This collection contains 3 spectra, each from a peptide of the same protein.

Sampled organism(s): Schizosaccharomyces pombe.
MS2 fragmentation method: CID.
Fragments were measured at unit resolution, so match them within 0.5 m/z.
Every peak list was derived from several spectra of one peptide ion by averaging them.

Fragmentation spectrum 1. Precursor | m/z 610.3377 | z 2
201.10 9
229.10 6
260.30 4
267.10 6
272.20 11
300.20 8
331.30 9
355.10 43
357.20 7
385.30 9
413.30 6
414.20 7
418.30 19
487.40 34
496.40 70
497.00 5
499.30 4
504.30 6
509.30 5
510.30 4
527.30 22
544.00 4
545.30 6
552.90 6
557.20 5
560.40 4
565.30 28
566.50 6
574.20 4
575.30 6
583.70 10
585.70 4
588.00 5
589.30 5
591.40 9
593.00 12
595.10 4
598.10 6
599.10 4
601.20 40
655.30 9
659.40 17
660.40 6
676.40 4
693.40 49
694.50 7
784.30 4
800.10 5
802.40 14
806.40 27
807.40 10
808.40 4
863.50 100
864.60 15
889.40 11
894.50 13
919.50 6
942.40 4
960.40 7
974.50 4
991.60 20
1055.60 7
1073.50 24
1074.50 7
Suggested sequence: DLQGLQFSALK
Reliability: 99%
Alternatives: nothing close
Annotated peaks: 201.10 -> a2+ | 229.10 -> b2+ | 260.30 -> y2+ | 331.30 -> y3+ | 357.20 -> b3+ | 414.20 -> b4+ | 418.30 -> y4+ | 487.40 -> y9-H2O++ | 496.40 -> y9++ | 499.30 -> a5+ | 509.30 -> b5-H2O+ | 527.30 -> b5+ | 552.90 -> y10++ | 565.30 -> y5+ | 601.20 -> p-H2O++ | 655.30 -> b6+ | 676.40 -> y6-NH3+ | 693.40 -> y6+ | 694.50 -> y6+ isotope | 802.40 -> b7+ | 806.40 -> y7+ | 807.40 -> y7+ isotope | 863.50 -> y8+ | 864.60 -> y8+ isotope | 889.40 -> b8+ | 942.40 -> b9-H2O+ | 960.40 -> b9+ | 974.50 -> y9-NH3+ | 991.60 -> y9+ | 1055.60 -> b10-H2O+ | 1073.50 -> b10+ | 1074.50 -> b10+ isotope

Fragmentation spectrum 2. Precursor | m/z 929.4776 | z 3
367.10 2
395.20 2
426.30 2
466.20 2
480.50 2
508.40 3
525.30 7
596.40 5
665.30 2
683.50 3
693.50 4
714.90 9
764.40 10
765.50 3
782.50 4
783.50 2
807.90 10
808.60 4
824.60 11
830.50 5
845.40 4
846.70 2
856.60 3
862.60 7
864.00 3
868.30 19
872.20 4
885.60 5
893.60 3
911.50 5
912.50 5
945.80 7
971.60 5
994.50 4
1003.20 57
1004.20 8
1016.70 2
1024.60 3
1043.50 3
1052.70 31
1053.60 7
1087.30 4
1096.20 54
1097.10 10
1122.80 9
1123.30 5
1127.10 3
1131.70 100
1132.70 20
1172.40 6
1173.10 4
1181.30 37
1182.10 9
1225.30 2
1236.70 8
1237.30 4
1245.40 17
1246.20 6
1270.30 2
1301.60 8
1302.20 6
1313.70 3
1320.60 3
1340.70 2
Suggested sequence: AIIQVASVDFQSVDC[Carbamidomethyl]HGNPVIEFLK
Reliability: 99%
Alternatives: nothing close
Annotated peaks: 426.30 -> b4+ | 508.40 -> b5-NH3+ | 525.30 -> b5+ | 596.40 -> b6+ | 665.30 -> b7-H2O+ | 683.50 -> b7+ | 714.90 -> y12++ | 764.40 -> y13++ or b8-H2O+ | 782.50 -> b8+ | 783.50 -> b8+ isotope | 807.90 -> y14++ | 824.60 -> y22-H2O+++ | 845.40 -> y7+ | 868.30 -> y23+++ | 872.20 -> y15++ | 971.60 -> b18++ | 1003.20 -> y17++ | 1052.70 -> y18++ | 1096.20 -> y19++ | 1122.80 -> y20-H2O++ | 1131.70 -> y20++ | 1181.30 -> y21++ | 1245.40 -> y22++ | 1301.60 -> y23++ | 1313.70 -> y11+ | 1320.60 -> b24++ | 1340.70 -> b13-H2O+

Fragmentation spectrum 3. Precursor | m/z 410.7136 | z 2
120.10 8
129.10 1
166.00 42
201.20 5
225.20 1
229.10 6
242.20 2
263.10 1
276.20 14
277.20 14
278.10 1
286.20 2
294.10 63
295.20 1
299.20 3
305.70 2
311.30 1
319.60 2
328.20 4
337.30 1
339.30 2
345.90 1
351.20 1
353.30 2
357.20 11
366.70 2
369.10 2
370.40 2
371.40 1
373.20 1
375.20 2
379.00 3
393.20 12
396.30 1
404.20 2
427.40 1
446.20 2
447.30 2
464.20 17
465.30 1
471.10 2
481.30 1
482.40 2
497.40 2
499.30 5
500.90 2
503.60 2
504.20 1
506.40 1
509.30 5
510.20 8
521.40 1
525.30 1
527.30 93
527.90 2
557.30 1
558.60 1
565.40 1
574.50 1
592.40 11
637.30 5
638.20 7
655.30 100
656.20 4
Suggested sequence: DLQGLQF
Reliability: 95%
Alternatives: nothing close
Annotated peaks: 120.10 -> Imm-F | 166.00 -> y1+ | 201.20 -> a2+ | 229.10 -> b2+ | 276.20 -> y2-H2O+ | 294.10 -> y2+ | 357.20 -> b3+ | 464.20 -> y4+ | 465.30 -> y4+ isotope | 499.30 -> a5+ | 509.30 -> b5-H2O+ | 510.20 -> b5-NH3+ | 527.30 -> b5+ | 592.40 -> y5+ | 637.30 -> b6-H2O+ | 638.20 -> b6-NH3+ | 655.30 -> b6+ | 656.20 -> b6+ isotope

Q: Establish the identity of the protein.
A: Fatty acid synthase subunit beta (fas1, Q9UUG0).